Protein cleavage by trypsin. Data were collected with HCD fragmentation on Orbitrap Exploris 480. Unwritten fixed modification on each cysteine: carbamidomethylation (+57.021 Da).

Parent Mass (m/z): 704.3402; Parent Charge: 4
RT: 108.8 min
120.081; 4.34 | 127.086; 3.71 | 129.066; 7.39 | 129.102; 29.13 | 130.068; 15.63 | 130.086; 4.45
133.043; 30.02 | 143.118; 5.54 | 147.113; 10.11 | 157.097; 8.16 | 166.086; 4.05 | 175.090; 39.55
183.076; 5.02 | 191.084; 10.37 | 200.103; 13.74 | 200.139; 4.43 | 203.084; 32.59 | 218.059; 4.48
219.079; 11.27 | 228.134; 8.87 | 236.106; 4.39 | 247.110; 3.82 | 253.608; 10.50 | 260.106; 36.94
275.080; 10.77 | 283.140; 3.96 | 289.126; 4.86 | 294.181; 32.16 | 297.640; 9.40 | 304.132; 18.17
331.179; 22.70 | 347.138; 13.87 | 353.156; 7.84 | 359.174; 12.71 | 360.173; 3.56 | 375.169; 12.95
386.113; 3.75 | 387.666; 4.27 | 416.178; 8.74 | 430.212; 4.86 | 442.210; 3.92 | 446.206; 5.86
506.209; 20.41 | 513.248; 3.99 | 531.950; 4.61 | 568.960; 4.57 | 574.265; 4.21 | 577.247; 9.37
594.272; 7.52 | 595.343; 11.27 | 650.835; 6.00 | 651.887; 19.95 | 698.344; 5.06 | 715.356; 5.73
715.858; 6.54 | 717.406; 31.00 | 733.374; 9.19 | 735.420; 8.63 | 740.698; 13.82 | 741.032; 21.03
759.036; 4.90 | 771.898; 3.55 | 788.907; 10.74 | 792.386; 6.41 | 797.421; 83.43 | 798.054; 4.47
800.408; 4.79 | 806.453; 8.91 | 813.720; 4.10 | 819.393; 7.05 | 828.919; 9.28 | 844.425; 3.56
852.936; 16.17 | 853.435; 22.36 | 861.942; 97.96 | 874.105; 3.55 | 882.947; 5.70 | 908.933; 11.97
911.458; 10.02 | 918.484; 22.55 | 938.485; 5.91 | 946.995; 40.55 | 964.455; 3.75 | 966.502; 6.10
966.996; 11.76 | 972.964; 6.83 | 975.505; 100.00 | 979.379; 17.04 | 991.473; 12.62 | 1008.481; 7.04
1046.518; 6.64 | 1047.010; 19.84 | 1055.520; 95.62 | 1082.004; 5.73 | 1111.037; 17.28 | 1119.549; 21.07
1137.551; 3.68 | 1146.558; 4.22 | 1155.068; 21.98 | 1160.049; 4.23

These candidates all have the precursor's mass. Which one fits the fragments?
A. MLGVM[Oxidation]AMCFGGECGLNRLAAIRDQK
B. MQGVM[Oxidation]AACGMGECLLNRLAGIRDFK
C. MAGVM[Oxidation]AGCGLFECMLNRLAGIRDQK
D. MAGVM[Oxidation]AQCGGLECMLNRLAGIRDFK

Option: D; peptide: MAGVM[Oxidation]AQCGGLECMLNRLAGIRDFK.

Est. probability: 0.95
Peak annotations: 975.505: y17++, 861.942: y14++, 1055.520: y18++, 797.421: y13++, 946.995: y16++, 175.090: a2, 260.106: b3, 203.084: b2, 294.181: y2, 717.406: y12++, 133.043: imm(C(cam)), 129.102: y1-H2O, 331.179: a4, 918.484: y15++, 853.435: y14-NH3++, 1155.068: y20++, 1119.549: y19++, 506.209: b5, 651.887: y11++, 1047.010: y18-NH3++, 304.132: internal-GVM[Oxidation], 1111.037: y19-NH3++, 979.379: b10, 852.936: y14-H2O++, 347.138: internal-M[Oxidation]AQ, 200.103: internal-AQ, 375.169: internal-AGVM[Oxidation], 359.174: b4, 966.996: y17-NH3++, 595.343: y10++, 219.079: internal-M[Oxidation]A, 275.080: internal-CGG, 788.907: y13-NH3++, 191.084: internal-M[Oxidation]A-CO, 147.113: y1, 577.247: b6, 806.453: y7, 228.134: internal-LN, 735.420: y6, 157.097: internal-GV, 129.066: internal-AG, 819.393: y21+++, 1046.518: y18-H2O++, 966.502: y17-H2O++, 938.485: y16-NH3++, 446.206: internal-VM[Oxidation]AQ, 531.950: y13+++, 218.059: internal-CG, 130.086: y1-NH3, 200.139: internal-LN-CO, 120.081: imm(F), 1146.558: y20-NH3++, 513.248: b6-CH4SO, 442.210: b5-CH4SO, 247.110: internal-VM[Oxidation]